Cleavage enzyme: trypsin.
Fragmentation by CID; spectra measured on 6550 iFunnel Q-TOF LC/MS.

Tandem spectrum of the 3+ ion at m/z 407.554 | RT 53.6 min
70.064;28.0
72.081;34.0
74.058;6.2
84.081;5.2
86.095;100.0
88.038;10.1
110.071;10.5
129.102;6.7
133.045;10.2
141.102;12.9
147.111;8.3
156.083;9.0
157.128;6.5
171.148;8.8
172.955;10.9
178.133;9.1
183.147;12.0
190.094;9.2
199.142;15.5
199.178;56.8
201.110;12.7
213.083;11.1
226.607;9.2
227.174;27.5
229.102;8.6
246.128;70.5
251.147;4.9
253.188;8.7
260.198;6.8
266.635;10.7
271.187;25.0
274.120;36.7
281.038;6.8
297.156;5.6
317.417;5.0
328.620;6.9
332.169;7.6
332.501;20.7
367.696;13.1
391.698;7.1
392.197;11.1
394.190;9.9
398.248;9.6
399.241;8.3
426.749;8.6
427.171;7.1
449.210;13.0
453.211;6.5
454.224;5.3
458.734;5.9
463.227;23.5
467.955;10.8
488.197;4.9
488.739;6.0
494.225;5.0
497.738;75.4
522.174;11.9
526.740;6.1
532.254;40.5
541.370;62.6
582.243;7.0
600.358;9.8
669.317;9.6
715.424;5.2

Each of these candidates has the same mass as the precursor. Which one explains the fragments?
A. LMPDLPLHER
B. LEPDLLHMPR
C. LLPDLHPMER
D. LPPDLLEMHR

C. b and y ions matched: 0 for A, 0 for B, 7 for C and 0 for D.

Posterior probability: 0.99
Peak labels: 70.064 imm. P, 86.095 imm. L/I, 88.038 imm. D, 110.071 imm. H, 199.178 a2, 227.174 b2, 266.635 y4^2+, 391.698 y6^2+, 449.210 y7^2+, 463.227 int(PDLH), 488.739 y8-H2O^2+, 497.738 y8^2+, 532.254 y4, 669.317 y5